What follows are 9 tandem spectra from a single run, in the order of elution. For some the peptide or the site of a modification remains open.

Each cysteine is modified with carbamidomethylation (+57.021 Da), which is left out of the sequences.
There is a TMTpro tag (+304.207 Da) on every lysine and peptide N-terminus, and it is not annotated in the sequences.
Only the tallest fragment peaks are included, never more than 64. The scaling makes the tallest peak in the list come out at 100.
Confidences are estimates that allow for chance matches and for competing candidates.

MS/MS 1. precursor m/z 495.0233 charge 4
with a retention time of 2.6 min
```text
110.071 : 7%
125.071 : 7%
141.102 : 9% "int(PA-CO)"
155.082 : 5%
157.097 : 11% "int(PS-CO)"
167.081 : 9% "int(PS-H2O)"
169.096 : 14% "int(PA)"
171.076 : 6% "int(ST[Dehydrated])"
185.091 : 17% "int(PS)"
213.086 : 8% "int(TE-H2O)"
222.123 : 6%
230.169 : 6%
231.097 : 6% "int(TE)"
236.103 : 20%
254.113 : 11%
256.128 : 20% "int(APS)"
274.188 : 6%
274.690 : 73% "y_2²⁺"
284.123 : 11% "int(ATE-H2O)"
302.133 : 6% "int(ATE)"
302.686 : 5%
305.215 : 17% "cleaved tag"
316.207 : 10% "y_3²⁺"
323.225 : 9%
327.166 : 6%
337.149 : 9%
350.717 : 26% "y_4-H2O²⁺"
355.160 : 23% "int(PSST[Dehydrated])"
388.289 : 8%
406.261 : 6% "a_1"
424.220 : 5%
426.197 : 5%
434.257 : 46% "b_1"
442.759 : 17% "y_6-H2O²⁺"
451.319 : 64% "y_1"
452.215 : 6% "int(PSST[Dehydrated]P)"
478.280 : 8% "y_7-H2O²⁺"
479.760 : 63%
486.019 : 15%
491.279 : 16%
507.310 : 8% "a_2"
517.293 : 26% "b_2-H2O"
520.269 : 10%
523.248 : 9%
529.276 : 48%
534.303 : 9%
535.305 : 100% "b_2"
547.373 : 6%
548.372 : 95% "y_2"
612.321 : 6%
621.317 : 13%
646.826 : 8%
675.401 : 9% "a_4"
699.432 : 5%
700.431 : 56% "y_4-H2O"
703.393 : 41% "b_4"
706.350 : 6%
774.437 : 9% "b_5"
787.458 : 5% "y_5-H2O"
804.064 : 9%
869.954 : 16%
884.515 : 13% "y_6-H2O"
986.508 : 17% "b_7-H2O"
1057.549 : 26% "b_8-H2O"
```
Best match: ETPAATEAPSST[Dehydrated]PK
ID confidence: 45%
Close rivals: ETPAAT[Dehydrated]EAPSSTPK - 15%; ETPAATEAPSS[Dehydrated]TPK - 10%; ETPAATEAPS[Dehydrated]STPK - 10%

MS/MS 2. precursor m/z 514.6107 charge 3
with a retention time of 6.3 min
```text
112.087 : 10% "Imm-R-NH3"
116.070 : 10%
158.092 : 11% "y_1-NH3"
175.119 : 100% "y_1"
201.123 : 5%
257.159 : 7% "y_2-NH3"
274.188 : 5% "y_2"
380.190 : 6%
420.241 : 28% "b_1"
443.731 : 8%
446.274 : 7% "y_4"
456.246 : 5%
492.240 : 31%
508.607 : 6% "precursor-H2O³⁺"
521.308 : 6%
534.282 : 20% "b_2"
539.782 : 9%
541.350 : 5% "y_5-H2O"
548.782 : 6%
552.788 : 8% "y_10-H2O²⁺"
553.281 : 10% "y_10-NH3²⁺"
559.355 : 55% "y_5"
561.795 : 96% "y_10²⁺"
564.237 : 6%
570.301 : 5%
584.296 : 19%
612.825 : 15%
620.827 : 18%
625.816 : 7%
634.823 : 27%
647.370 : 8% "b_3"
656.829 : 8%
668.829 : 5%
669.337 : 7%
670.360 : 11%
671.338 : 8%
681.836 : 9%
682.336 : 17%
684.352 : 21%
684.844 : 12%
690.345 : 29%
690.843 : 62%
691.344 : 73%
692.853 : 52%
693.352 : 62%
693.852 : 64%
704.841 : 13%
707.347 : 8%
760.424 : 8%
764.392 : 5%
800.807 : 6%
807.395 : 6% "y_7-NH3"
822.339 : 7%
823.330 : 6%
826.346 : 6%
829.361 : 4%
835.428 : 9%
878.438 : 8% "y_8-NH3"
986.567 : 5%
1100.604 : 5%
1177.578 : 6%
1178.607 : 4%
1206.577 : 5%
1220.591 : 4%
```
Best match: DNLAQDLATVR with a sodium ion in place of a proton (+21.982 Da) (unlocalised)
ID confidence: 90%

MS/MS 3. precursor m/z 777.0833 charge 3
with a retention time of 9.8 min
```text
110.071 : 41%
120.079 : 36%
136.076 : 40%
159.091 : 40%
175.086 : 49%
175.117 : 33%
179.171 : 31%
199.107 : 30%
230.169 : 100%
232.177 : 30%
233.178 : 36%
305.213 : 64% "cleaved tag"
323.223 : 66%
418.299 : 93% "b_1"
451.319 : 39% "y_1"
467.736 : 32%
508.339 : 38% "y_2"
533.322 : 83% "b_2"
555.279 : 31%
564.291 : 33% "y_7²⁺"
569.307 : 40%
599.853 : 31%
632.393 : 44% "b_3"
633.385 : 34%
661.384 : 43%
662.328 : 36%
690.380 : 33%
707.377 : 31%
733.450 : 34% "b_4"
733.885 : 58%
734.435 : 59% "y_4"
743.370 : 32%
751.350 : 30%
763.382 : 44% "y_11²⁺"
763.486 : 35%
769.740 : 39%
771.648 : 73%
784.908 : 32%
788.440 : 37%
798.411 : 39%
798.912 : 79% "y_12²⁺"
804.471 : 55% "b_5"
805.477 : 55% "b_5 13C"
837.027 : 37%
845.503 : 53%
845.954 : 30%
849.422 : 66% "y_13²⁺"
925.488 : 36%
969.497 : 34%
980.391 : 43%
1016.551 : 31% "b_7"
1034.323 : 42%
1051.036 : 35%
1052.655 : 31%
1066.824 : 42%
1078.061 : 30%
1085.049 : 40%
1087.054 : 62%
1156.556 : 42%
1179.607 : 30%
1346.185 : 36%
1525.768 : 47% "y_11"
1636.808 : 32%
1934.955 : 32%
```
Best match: IDVTAPDVSIEEPEGK with a sodium ion in place of a proton (+21.982 Da); the site is not settled
ID confidence: 90%

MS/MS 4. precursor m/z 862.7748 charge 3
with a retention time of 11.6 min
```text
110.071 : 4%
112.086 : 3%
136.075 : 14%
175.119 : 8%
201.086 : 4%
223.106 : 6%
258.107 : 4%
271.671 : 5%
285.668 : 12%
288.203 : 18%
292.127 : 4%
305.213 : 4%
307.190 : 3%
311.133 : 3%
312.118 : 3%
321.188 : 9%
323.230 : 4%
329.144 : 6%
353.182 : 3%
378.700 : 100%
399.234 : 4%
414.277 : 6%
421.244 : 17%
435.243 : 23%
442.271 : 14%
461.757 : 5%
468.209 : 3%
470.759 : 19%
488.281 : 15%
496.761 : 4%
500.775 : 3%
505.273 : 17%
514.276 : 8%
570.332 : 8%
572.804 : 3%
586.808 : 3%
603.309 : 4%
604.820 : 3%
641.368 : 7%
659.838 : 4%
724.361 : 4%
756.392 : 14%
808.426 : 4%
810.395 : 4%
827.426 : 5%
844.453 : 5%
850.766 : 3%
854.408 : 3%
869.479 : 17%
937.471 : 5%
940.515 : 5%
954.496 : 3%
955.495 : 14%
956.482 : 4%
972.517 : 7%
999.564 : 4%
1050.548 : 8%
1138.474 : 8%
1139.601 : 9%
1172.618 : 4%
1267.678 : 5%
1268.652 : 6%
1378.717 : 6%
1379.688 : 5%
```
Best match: no peptide assigned

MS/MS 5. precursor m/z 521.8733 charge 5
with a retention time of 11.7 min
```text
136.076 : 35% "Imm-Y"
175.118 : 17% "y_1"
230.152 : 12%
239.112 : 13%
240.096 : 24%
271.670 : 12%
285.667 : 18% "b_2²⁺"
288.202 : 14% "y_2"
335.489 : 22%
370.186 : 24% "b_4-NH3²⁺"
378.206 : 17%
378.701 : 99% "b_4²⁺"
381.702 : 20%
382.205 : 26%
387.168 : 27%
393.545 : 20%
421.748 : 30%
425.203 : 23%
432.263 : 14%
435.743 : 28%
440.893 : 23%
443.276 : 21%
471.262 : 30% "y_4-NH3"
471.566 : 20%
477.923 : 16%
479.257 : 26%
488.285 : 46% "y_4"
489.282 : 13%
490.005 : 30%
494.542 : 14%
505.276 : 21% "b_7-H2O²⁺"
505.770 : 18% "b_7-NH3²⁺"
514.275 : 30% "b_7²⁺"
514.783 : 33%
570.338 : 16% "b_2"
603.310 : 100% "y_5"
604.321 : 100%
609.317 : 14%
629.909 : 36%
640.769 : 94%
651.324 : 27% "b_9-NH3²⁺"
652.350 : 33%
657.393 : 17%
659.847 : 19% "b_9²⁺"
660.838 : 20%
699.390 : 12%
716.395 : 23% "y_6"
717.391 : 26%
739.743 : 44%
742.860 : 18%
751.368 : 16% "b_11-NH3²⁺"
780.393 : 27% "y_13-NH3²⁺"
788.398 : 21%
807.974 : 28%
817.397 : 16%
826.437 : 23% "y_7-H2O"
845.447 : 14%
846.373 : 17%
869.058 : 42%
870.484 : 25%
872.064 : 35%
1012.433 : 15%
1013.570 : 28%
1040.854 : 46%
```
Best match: HQADIASYQEAIQQLDAELR isolated at M+2
ID confidence: 90%
Modifications: only the fixed ones
Explained intensity: 34%

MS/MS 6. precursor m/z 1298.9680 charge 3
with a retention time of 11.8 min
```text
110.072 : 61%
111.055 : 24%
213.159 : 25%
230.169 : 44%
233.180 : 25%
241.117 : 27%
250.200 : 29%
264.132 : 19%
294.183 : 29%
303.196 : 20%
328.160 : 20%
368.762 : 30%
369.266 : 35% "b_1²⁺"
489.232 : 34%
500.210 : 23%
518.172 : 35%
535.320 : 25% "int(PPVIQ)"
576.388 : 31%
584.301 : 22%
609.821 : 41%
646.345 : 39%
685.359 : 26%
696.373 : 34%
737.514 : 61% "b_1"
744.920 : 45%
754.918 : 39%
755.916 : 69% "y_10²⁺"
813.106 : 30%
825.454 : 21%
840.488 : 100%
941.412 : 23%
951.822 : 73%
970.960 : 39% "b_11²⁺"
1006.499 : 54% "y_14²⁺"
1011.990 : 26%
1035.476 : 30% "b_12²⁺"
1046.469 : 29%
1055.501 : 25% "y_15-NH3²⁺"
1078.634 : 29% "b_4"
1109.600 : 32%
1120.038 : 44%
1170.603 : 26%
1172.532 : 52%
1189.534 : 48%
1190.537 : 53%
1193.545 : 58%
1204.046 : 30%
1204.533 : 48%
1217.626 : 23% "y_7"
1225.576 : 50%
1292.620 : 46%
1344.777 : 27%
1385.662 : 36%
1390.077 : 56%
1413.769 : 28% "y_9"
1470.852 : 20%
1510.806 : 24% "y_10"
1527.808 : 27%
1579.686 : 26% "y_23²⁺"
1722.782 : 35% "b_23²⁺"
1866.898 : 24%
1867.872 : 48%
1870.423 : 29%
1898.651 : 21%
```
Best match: KPEDWDEEMDGEWEPPVIQNPEYK plus a sodium ion in place of a proton (+21.982 Da), site not determined
ID confidence: 40%

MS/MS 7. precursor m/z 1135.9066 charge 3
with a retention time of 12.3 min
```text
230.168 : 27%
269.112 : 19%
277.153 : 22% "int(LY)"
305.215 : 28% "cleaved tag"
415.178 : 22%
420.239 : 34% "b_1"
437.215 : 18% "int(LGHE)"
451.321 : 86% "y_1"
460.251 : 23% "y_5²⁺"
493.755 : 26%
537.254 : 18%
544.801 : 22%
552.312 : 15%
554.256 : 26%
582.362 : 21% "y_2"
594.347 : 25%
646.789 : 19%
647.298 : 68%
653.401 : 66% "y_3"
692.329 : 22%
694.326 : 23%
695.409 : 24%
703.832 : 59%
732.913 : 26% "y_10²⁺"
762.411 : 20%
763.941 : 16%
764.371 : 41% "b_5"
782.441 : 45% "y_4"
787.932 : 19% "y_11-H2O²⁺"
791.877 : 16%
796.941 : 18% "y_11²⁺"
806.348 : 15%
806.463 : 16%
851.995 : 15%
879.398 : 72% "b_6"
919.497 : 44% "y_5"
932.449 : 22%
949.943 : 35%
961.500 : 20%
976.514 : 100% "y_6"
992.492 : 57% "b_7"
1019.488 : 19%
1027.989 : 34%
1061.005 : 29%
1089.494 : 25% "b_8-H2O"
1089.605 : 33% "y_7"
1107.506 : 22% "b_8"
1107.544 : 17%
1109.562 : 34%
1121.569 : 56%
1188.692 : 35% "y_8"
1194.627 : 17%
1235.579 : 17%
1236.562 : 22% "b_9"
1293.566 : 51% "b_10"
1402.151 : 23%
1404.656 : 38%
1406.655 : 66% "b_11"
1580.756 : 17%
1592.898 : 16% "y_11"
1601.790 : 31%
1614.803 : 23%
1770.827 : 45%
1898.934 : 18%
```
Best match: N[Deamidated]GSEADIDEGLYSRQLYVLGHEAMK isolated at M+1
ID confidence: 90%
Modifications: deamidation on N1
Explained intensity: 50%

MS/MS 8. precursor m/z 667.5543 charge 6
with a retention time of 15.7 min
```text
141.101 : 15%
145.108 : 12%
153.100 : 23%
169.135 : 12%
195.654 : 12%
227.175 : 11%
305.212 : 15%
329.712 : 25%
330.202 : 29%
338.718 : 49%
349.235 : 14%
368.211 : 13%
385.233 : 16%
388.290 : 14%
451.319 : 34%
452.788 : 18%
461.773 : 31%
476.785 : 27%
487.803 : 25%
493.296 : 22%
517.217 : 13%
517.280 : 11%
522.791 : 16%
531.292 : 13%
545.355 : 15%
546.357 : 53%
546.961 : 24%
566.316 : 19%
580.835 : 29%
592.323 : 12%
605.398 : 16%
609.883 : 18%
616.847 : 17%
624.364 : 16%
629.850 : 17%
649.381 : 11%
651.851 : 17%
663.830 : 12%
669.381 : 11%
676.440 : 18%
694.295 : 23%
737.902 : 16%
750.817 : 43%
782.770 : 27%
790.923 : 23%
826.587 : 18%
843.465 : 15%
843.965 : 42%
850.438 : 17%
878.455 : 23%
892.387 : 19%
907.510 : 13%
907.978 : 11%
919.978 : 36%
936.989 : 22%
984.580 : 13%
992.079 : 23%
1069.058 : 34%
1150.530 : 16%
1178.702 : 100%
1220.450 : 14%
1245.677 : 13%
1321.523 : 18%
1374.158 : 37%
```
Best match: no confident match

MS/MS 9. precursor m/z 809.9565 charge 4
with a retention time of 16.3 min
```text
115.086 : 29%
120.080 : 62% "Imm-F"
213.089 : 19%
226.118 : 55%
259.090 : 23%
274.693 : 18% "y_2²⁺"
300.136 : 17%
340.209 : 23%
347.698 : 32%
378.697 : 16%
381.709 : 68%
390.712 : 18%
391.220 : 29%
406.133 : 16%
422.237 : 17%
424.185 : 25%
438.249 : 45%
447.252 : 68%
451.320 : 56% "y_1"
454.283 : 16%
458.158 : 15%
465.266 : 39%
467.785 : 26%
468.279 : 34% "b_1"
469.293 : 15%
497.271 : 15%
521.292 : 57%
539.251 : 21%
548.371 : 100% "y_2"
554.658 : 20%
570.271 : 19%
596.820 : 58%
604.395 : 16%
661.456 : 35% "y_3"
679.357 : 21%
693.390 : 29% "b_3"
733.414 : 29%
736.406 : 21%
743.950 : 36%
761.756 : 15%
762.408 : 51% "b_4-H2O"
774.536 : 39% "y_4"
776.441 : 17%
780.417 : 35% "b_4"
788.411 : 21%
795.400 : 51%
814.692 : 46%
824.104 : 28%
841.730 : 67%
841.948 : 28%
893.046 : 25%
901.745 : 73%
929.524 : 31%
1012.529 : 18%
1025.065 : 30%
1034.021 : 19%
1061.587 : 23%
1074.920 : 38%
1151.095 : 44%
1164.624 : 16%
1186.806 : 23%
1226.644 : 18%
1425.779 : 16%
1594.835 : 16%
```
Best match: YPQSIFSTFAFAAGQTTPQIILPK isolated at M+2
ID confidence: 90%
Modifications: only the fixed ones
Explained intensity: 22%

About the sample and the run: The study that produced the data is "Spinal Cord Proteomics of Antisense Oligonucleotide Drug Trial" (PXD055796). Derived from Homo sapiens. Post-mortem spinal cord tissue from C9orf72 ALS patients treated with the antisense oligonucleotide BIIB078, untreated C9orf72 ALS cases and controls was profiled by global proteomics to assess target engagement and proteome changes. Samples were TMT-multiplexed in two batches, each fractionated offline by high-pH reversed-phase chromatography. Proteins were subjected to digestion with trypsin. Instrument: Orbitrap Astral (fragmentation by HCD).